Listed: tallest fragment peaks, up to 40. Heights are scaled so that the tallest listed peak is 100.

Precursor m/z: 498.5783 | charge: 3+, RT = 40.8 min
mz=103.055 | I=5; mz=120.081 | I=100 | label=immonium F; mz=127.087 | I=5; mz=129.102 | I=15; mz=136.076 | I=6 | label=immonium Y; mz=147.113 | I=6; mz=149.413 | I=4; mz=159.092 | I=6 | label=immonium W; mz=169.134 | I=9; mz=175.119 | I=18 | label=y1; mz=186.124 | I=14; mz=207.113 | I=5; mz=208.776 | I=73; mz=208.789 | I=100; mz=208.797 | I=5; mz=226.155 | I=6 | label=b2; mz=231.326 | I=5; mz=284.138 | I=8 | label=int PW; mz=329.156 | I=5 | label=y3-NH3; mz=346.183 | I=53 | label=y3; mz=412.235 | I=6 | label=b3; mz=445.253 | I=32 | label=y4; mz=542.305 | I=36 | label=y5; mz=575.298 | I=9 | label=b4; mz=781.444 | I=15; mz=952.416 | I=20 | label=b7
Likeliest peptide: KPWYFDDPVNGR
Probability: 99%
Monoisotopic mass: 1492.7099 Da; Error: +2.1 ppm; Bonds covered: 7 of 11; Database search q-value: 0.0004; Neutral mass: 1492.713 Da

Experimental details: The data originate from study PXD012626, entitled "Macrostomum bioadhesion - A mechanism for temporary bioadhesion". Derived from Macrostomum lignano. Digested with trypsin. The measurements used Q Exactive as the mass spectrometer and HCD for fragmentation.